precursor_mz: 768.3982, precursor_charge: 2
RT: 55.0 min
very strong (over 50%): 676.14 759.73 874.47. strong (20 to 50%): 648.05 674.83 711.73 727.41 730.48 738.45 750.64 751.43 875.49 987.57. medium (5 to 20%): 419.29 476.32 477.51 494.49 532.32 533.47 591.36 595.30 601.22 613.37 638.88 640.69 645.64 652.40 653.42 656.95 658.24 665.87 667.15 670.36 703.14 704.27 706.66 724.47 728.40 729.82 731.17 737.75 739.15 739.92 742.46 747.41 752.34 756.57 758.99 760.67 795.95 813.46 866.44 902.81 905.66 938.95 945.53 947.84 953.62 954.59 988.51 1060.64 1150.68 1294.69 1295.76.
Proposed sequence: LQGSYIFGGHGPFR
P(correct): 99%
Theoretical neutral mass: 1534.7681 Da
Precursor mass error: +8.9 ppm
Intensity explained: 49%
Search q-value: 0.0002
Order taken from the database: G3-S4, P12-R14
Annotated peaks: y3 = 419.29, y4 = 476.32, y4 M+1 = 477.51, y9++ = 494.49, b5-NH3 = 532.32, y5-H2O = 595.30, y5 = 613.37, y12-H2O++ = 638.88, y12++ = 648.05, y6-H2O = 652.40, y6-H2O M+1 = 653.42, y6 = 670.36, y13++ = 711.73, y7 = 727.41, y7 M+1 = 728.40, prec-H2O++ = 759.73, b8 = 866.44, y8 = 874.47, y8 M+1 = 875.49, y9 = 987.57, y9 M+1 = 988.51, b10 = 1060.64, y10 = 1150.68, y12 = 1294.69, y12 M+1 = 1295.76

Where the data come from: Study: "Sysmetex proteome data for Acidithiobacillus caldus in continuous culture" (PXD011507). The specimen is from Acidithiobacillus caldus. Conditions of this sample: strain: DSM 8584; genome: GCF_000175575.2; setting: axenic continuous culture, 38 °C; medium: Mackintosh basal salt medium with 5 mM potassium tetrathionate, pH 2.0. Digest: trypsin. Measured on LTQ Orbitrap Elite (CID). Expect fragment mass errors of up to 0.5 m/z.